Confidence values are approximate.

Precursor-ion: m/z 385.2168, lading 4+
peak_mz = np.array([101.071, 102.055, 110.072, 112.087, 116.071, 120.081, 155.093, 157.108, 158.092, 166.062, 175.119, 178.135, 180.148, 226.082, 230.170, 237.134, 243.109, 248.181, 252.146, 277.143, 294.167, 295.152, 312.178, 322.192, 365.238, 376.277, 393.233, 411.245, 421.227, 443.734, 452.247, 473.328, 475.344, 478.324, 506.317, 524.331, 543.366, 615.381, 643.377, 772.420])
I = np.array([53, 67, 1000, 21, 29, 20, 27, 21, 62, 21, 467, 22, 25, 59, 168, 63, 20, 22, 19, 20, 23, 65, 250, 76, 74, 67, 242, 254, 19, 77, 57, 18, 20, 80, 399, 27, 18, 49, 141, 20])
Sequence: [+229.1629]-YLHENQIVHR
Assignment confidence: 99%
Could also be: n/a
Mods: a TMT 6/10/11-plex tag on the N-terminus | Elemental formula: C66[13C]4H109N20[15N]O18 | Monoisotopic mass: 1536.8364 Da | Mass error: +1.1 ppm | Bond coverage: 9 of 9 | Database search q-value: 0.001 | Precursor neutral mass: 1536.838 Da | Order not fixed by the main ion series: none
Peak annotations: 110.072 [H immonium]; 175.119 [y1]; 506.317 [b2]; 411.245 [y3]; 312.178 [y2]; 393.233 [b1]; 230.170 [whole tag]; 643.377 [b3]; 478.324 [a2]; 443.734 [b5²⁺]; 322.192 [b3²⁺]; 365.238 [a1]; 102.055 [E immonium]; 295.152 [y2-NH3]; 237.134 [internal VH]; 158.092 [y1-NH3]; 101.071 [Q immonium]; 615.381 [a3]; 524.331 [y4]; 294.167 [y2-H2O]; 157.108 [y1-H2O]; 112.087 [R-NH3 immonium]; 243.109 [internal NQ]; 772.420 [b4]

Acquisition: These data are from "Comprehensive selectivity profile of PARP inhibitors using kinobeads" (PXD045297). This one is from Homo sapiens. Kinobeads competition pull-down with PARP inhibitors (olaparib, talazoparib, niraparib) in a lysate mix of human cell lines and placenta, in a 9-point dose-response with TMT quantification. The aim is to find kinase off-targets of each inhibitor. Peptides were generated by digestion with trypsin.